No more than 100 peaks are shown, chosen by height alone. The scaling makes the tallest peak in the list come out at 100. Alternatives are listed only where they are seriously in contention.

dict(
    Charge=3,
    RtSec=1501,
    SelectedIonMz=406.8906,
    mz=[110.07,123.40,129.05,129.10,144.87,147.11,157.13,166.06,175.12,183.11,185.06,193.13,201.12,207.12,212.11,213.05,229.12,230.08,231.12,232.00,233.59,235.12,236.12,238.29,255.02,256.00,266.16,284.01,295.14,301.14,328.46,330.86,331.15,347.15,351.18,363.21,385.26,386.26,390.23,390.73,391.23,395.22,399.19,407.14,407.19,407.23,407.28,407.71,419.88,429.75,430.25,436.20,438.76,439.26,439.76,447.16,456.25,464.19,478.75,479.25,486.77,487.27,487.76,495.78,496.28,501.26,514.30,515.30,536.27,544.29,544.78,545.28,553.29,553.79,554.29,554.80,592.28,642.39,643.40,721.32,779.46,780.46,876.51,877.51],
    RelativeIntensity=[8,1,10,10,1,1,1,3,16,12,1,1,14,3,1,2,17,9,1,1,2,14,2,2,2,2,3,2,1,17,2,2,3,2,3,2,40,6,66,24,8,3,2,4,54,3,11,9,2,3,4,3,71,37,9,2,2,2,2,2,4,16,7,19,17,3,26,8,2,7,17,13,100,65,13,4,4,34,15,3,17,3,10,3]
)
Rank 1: LDNPHKEPIR
Est. probability: 0.99
Mods: none
Mass error: -1.4 ppm
Cleavages seen: 8 of 9
Source protein: ADP-ribosylation factor-binding protein GGA2 (GGA2, Q9UJY4)
Location: 572-581
Taxon: Homo sapiens
Peak assignments: 110.07 H immonium, 175.12 y1, 193.13 y3^2, 201.12 a2, 207.12 int PH-CO, 229.12 b2, 230.08 int DN, 235.12 int PH, 236.12 int PH iso1, 266.16 int HK, 363.21 int PHK, 385.26 y3, 386.26 y3 iso1, 390.23 y6^2, 390.73 y6^2 iso1, 391.23 y6^2 iso2, 429.75 y7-H2O^2, 438.76 y7^2, 439.26 y7^2 iso1, 439.76 y7^2 iso2, 464.19 int DNPH, 486.77 y8-H2O^2, 495.78 y8^2, 496.28 y8^2 iso1, 514.30 y4, 515.30 y4 iso1, 544.29 y9-H2O^2, 544.78 y9-NH3^2, 545.28 y9-NH3^2 iso1, 553.29 y9^2, 553.79 y9^2 iso1, 554.29 y9^2 iso2, 554.80 y9^2 iso3, 642.39 y5, 643.40 y5 iso1, 779.46 y6, 780.46 y6 iso1, 876.51 y7, 877.51 y7 iso1

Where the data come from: The biological source of the sample is Homo sapiens. Precursor fragmentation: HCD.